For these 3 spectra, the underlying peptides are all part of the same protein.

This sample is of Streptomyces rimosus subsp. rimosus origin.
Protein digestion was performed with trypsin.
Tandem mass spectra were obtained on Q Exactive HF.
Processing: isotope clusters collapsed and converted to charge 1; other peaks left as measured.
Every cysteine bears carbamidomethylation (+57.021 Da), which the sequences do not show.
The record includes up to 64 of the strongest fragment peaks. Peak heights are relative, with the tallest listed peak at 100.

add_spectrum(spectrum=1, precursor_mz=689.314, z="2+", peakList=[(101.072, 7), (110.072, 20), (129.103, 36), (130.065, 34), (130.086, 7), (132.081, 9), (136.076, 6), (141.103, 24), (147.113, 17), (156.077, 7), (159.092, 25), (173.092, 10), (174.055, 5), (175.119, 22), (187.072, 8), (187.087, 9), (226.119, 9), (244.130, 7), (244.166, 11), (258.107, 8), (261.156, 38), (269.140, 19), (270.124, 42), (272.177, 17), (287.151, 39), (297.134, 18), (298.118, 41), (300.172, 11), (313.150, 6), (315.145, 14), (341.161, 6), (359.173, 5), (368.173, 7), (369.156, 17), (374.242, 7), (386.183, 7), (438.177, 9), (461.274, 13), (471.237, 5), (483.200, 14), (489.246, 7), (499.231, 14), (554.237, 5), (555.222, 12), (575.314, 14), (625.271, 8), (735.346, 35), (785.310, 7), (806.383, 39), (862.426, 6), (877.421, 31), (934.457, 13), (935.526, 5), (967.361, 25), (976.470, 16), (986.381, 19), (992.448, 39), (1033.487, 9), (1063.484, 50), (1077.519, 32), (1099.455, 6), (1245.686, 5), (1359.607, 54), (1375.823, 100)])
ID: QWADAACNSINK
Certainty: confident, 99%
Fragment ions: 101.07 (a1) | 129.10 (y1-H2O) | 130.09 (y1-NH3) | 147.11 (y1) | 159.09 (immonium W) | 187.07 (AD internal) | 244.13 (y2-NH3) | 258.11 (ADA internal) | 261.16 (y2) | 287.15 (a2) | 297.13 (b2-H2O) | 298.12 (b2-NH3) | 315.15 (b2) | 359.17 (y6-H2O^2) | 368.17 (y6^2) | 369.16 (b3-NH3) | 374.24 (y3) | 386.18 (b3) | 461.27 (y4) | 483.20 (b4-H2O) | 554.24 (b5-H2O) | 555.22 (b5-NH3) | 575.31 (y5) | 625.27 (b6-H2O) | 735.35 (y6) | 785.31 (b7-H2O) | 806.38 (y7) | 877.42 (y8) | 986.38 (b9-H2O) | 992.45 (y9) | 1063.48 (y10) | 1099.46 (b10-H2O)

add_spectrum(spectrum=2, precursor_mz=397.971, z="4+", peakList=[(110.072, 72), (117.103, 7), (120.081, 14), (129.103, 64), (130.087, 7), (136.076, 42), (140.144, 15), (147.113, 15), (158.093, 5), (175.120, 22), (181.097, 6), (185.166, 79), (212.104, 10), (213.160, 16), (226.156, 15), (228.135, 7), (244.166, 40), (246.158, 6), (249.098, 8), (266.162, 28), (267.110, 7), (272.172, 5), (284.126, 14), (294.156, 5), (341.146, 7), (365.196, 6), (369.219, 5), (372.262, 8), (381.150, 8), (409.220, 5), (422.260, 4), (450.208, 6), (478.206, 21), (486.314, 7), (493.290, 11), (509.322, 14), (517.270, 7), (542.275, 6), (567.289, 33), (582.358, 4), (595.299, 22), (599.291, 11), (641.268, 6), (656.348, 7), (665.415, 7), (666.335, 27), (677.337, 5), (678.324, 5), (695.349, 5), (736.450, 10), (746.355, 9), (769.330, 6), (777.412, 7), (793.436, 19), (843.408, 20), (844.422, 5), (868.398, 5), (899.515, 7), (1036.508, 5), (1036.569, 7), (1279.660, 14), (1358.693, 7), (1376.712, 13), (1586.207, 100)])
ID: LVPNEHYAGVHKPK
Certainty: confident, 99%
Fragment ions: 110.07 (immonium H) | 129.10 (y1-H2O) | 130.09 (y1-NH3) | 136.08 (immonium Y) | 147.11 (y1) | 185.17 (a2) | 213.16 (b2) | 226.16 (y2-H2O) | 228.14 (AGV internal) | 244.17 (y2) | 294.16 (GVH internal) | 341.15 (PNE internal) | 365.20 (AGVH internal) | 372.26 (y3) | 478.21 (PNEH internal) | 509.32 (y4) | 641.27 (PNEHY internal) | 665.42 (y6) | 736.45 (y7) | 899.52 (y8) | 1036.57 (y9) | 1279.66 (y11) | 1358.69 (y12-H2O) | 1376.71 (y12)

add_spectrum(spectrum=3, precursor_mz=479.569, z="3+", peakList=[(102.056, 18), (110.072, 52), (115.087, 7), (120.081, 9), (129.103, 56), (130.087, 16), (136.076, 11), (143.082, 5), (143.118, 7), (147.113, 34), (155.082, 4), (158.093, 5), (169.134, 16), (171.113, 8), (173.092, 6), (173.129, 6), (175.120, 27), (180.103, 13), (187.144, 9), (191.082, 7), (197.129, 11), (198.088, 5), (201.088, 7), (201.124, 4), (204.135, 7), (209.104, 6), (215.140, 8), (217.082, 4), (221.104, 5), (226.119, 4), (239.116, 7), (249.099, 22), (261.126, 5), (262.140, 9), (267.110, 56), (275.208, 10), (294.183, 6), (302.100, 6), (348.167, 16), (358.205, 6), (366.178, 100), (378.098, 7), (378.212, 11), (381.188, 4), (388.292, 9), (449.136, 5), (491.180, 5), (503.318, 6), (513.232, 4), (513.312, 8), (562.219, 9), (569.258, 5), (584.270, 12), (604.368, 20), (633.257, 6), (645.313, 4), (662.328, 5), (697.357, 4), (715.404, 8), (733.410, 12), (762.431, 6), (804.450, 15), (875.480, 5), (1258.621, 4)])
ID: LM[Oxidation]DDAAAETDIKK
Certainty: confident, 99%
Fragment ions: 102.06 (immonium E) | 129.10 (y1-H2O) | 130.09 (y1-NH3) | 147.11 (y1) | 197.13 (b2-CH4SO) | 261.13 (b2) | 275.21 (y2) | 302.10 (DDA internal) | 358.21 (y6-H2O^2) | 378.10 (M[Oxidation]DD internal) | 388.29 (y3) | 449.14 (M[Oxidation]DDA internal) | 491.18 (b4) | 503.32 (y4) | 562.22 (b5) | 569.26 (b6-CH4SO) | 604.37 (y5) | 633.26 (b6) | 715.40 (y6-H2O) | 733.41 (y6) | 804.45 (y7) | 875.48 (y8)

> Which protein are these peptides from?
Oligopeptide-binding protein OppA (oppA2, A0ABY3YZP0).

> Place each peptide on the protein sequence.
LVPNEHYAGVHKPK (225-238), QWADAACNSINK (395-406), LMDDAAAETDIKK (476-488).

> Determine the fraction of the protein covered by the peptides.
39 of 542 residues, which is 7%.